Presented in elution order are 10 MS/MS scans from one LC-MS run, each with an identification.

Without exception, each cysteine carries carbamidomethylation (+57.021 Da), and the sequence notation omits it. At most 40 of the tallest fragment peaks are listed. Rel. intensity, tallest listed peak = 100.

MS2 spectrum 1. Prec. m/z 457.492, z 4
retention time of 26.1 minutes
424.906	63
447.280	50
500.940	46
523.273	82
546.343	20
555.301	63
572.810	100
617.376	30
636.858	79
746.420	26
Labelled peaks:
y5 546.343
y6 617.376
y7 746.420
y11++ 523.273
y12++ 572.810
y13++ 636.858
y13+++ 424.906
y15+++ 500.940
y16+++ 555.301
Top hit: YYDIKVGNGAEAVKGSR (confidence 0.99)

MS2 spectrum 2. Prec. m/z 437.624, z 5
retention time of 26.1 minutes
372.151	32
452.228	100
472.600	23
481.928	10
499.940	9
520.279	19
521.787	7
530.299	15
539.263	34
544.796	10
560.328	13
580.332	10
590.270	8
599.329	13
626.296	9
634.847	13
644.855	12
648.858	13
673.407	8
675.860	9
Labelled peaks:
y3 452.228
y4 539.263
y5 626.296
b11++ 599.329
b12++ 648.858
b13+++ 481.928
b14+++ 520.279
Top hit: AHYVGKLENGKVFDSSYNR (confidence 0.90)

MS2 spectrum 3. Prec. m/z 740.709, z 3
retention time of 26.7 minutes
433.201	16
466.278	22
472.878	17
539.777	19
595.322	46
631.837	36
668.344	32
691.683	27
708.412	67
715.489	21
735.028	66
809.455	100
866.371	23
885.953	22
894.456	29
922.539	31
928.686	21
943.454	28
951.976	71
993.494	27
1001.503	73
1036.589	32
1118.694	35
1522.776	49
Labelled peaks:
y3 466.278
y4 595.322
y5 708.412
y6 809.455
y7 922.539
y8 1036.589
y14++ 894.456
y15++ 951.976
y16++ 1001.503
y17+++ 691.683
b4 433.201
y14-NH3++ 885.953
y15-NH3++ 943.454
parent-NH3+++ 735.028
Top hit: FAVDEHNKNENLTLEYKR (confidence 0.99)

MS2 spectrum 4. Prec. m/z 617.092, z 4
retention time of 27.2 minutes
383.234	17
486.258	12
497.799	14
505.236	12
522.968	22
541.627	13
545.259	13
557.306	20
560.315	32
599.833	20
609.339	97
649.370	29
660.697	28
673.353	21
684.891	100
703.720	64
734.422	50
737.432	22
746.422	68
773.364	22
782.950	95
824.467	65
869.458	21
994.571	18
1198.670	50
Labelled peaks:
y5 609.339
y6 737.432
y7 824.467
y9 994.571
y11 1198.670
y11++ 599.833
y12++ 649.370
y13++ 684.891
y14++ 734.422
y15++ 782.950
y19+++ 660.697
y20+++ 703.720
y21+++ 746.422
b4 486.258
b7 773.364
Top hit: DIKEATDKPVAVGFGISKPEHVK (confidence 0.99)

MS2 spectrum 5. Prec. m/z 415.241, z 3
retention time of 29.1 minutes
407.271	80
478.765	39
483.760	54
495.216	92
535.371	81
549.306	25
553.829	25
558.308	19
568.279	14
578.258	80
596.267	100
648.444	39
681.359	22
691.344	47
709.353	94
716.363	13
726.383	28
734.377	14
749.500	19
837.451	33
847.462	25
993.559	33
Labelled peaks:
y3 407.271
y4 535.371
y5 648.444
y6 749.500
y8 993.559
y9++ 553.829
b4 495.216
b5 596.267
b6 709.353
b7 837.451
b9++ 549.306
b5-H2O 578.258
b6-H2O 691.344
b8-H2O++ 483.760
a5 568.279
a6 681.359
Top hit: HIDETLKFLK (confidence 0.99)

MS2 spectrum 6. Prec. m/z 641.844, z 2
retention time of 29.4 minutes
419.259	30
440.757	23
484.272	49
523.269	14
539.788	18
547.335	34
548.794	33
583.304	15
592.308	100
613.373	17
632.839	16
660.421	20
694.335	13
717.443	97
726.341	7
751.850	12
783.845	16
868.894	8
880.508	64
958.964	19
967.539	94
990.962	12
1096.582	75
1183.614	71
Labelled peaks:
y4 547.335
y5 660.421
y6 717.443
y7 880.508
y7++ 440.757
y8 967.539
y8++ 484.272
y9 1096.582
y9++ 548.794
y10 1183.614
y10++ 592.308
y9-H2O++ 539.788
y10-H2O++ 583.304
parent-H2O++ 632.839
Top hit: VSESYGLKFPR (confidence 0.99)

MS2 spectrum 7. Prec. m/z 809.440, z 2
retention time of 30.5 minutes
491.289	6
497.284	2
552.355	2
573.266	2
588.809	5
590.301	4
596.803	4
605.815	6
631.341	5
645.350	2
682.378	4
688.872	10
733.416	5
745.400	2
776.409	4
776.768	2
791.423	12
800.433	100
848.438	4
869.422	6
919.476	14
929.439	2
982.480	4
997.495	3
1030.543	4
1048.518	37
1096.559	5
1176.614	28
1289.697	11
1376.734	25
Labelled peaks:
y5 491.289
y7 733.416
y8 848.438
y9 919.476
y10 1048.518
y11 1176.614
y11++ 588.809
y12 1289.697
y12++ 645.350
y13 1376.734
y13++ 688.872
y14++ 745.400
b5-H2O 552.355
b6-NH3 682.378
b9-NH3 997.495
b11-H2O++ 605.815
parent-H2O++ 800.433
Top hit: QLSLKEADEITAATK (confidence 0.99)

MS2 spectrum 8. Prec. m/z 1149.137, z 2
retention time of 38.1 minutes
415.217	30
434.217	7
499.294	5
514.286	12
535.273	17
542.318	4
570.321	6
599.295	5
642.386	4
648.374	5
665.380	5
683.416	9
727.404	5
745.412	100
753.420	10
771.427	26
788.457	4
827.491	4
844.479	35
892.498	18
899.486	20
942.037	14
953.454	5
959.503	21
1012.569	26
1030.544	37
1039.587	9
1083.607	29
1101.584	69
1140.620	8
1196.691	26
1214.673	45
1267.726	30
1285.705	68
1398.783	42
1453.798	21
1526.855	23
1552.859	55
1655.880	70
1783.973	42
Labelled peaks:
y5 535.273
y7 745.412
y8 844.479
y9 959.503
y10 1030.544
y11 1101.584
y12 1214.673
y13 1285.705
y14 1398.783
y15 1526.855
y16 1655.880
y17 1783.973
y17++ 892.498
y18++ 942.037
b4 415.217
b5 514.286
b6 642.386
b7 771.427
b8 899.486
b9 1012.569
b10 1083.607
b11 1196.691
b12 1267.726
b14 1453.798
b14++ 727.404
b15 1552.859
b7-H2O 753.420
parent-NH3++ 1140.620
Top hit: VSDIVKEQLALAADVPLTAESK (confidence 0.99)

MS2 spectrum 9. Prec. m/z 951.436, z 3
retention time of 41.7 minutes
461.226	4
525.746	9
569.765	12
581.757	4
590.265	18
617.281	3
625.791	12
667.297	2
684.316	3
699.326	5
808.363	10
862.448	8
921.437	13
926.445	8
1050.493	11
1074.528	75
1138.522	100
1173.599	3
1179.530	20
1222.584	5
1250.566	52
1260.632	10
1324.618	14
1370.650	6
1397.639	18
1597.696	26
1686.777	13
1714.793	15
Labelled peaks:
y5 684.316
y7 926.445
y9 1138.522
y9++ 569.765
y11 1324.618
b7 808.363
b8 921.437
b8++ 461.226
b9 1050.493
b9++ 525.746
b10 1179.530
b10++ 590.265
b11 1250.566
b11++ 625.791
b12 1397.639
b12++ 699.326
b15 1714.793
y5-NH3 667.297
y7-CH4SO 862.448
y9-CH4SO 1074.528
y10-CH4SO 1173.599
y11-CH4SO 1260.632
b10-NH3++ 581.757
b11-NH3++ 617.281
b14-H2O 1597.696
a15 1686.777
Top hit: RFDSSTNLEEAFMSVPDLETM[+15.9949]NFR (confidence 0.90)

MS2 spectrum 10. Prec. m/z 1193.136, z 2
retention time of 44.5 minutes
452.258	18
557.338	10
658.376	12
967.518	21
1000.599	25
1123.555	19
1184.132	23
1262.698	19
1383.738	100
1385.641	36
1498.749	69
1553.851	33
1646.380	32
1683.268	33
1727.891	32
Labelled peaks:
y4 452.258
y10 1123.555
y12 1385.641
y13 1498.749
y15 1727.891
b5 557.338
b6 658.376
b9 1000.599
b11 1262.698
b17++ 967.518
parent-H2O++ 1184.132
Top hit: SLKDLTTKLFDTIDNLDYAAK (confidence 0.90)

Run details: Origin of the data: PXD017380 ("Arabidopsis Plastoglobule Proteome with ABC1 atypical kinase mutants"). The sample was sourced from Arabidopsis thaliana. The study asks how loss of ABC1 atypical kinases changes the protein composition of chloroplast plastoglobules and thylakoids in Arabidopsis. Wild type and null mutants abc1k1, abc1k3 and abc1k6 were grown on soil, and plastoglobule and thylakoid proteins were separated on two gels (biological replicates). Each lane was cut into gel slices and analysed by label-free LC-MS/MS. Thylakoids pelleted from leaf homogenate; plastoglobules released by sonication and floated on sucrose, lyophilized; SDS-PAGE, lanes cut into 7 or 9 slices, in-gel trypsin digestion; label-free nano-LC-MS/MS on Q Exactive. The sample: strain: Col-0; time: 2.5 weeks growth; medium: soil, 16 hour photoperiod. The peptides come from proteins digested with trypsin. The instrument used was Q Exactive.